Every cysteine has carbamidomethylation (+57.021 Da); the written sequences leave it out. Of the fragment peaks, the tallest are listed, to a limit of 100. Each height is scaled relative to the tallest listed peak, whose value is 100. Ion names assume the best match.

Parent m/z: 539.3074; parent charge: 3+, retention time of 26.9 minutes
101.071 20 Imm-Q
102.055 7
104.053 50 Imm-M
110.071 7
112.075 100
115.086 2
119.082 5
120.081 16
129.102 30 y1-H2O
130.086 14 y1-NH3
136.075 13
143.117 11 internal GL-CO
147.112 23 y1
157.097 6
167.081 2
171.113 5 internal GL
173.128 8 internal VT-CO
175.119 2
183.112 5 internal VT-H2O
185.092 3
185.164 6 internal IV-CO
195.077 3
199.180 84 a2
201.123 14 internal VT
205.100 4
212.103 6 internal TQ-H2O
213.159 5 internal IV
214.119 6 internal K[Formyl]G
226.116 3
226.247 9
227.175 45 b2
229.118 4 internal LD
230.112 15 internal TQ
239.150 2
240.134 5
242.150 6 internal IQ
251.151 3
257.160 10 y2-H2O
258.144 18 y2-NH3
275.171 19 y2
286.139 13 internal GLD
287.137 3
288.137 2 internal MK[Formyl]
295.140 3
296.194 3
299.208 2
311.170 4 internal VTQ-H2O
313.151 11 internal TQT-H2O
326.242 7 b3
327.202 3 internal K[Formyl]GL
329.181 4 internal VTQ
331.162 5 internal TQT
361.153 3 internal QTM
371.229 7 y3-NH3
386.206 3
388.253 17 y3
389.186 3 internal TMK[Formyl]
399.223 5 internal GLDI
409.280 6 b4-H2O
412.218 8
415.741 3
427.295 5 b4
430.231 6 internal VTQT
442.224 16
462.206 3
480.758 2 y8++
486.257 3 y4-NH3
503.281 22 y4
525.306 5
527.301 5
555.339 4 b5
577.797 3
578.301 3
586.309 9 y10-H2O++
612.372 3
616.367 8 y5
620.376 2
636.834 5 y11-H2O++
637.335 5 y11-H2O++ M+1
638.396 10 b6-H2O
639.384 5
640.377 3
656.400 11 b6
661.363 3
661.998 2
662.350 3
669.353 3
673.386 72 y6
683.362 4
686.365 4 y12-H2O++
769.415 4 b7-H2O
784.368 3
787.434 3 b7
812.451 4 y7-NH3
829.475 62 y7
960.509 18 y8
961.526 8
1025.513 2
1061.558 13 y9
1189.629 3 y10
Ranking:
* LIVTQTMK[Formyl]GLDIQK - probable
Formula: C71H126N18O22S
Calculated monoisotopic mass: 1614.9015 Da
Error: -0.7 ppm
Bond coverage: 12 of 13
Observed mass: 1614.900 Da
Residues whose order the peaks leave open: none

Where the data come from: The proteins were cleaved with trypsin. The experiment used Orbitrap Exploris 480 as its mass spectrometer.